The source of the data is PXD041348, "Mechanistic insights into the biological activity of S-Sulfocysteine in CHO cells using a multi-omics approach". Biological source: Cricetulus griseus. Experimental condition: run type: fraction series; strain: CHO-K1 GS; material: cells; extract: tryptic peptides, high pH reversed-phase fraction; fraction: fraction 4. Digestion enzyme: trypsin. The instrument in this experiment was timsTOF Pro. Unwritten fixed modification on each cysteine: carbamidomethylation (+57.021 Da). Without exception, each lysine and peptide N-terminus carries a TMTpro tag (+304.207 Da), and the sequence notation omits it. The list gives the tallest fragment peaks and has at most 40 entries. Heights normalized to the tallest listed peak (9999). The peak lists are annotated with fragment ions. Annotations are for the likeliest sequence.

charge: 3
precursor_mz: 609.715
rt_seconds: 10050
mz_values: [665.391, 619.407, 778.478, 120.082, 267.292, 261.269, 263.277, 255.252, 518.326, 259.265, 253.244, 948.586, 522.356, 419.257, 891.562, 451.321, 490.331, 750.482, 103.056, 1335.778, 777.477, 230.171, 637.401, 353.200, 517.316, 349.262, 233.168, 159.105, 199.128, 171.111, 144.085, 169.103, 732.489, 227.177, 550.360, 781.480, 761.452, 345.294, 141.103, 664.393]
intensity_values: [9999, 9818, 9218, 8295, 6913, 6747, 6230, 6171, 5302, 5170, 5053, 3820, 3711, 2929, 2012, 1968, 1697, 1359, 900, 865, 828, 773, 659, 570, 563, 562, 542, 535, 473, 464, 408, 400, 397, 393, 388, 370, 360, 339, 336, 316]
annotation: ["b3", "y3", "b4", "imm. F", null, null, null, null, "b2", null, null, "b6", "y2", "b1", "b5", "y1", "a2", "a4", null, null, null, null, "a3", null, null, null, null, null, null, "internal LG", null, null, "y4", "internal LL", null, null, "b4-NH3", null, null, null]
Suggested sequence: NVFLLGFIPAK
ID confidence: 99%
Modified residues: only the fixed ones
Formula: C77[13C]14H145N15[15N]4O19
Calculated mass: 1826.1315 Da
Explained intensity: 58%
Backbone bonds with an ion: 10 of 10
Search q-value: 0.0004
Observed mass: 1826.123 Da
Residues the ladder does not order: none